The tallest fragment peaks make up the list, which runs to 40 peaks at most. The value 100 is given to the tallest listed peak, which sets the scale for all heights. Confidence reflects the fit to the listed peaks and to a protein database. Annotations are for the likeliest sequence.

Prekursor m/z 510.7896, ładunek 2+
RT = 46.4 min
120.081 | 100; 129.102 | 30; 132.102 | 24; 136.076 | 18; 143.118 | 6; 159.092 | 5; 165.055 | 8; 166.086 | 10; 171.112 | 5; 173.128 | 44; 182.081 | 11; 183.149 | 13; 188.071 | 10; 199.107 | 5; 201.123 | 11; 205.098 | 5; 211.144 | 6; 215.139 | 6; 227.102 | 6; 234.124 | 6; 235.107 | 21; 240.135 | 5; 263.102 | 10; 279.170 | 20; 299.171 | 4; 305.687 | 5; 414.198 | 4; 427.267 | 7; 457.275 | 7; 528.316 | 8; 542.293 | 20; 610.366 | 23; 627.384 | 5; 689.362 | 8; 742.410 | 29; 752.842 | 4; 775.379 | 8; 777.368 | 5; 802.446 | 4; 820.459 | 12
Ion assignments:
| m/z | ion |
|---|---|
| 132.102 | y(1) +L |
| 279.170 | y(2) +F |
| 820.459 | y(7) |
| 201.123 | b(2) +SI |
| 457.275 | b(4) +KQ |
| 528.316 | b(5) +A |
| 627.384 | b(6) +V |
| 742.410 | b(7) +D |
| 802.446 | y(7)-H2O |
| 173.128 | a(2) |
| 143.118 | internal AV-CO |
| 171.112 | internal AV |
| 235.107 | internal DF-CO |
| 263.102 | internal DF |
| 299.171 | internal QAV |
| 414.198 | internal QAVD |
| 427.267 | internal KQAV |
| 120.081 | imm F |
Peptide: SIKQAVDFL
Certainty: very high, 99%
Runners-up: nothing close
Modified residues: none; Precursor error: -0.5 ppm; Backbone bonds with an ion: 6 of 8; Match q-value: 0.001; Protein match: Replication protein A 32 kDa subunit (RPA2, P15927); Residues: 241-249; Observed mass: 1019.565 Da; Cleavage: one end was not made by the enzyme; Order taken from the database: S1-I2, K3-Q4

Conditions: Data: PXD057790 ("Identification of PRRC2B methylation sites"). The sample was prepared from Homo sapiens. Anti-HA immunoprecipitation from HEK 293T cells; S-trap digestion with chymotrypsin, reduction and alkylation, Oasis HLB cleanup; nanoAcquity nanoLC on Q Exactive Plus, DDA Top10; Proteome Discoverer search for arginine methylation. Sample conditions: strain: HEK 293T; extract: chymotrypsin digest. Proteins were cut into peptides with chymotrypsin. Fragmentation by HCD.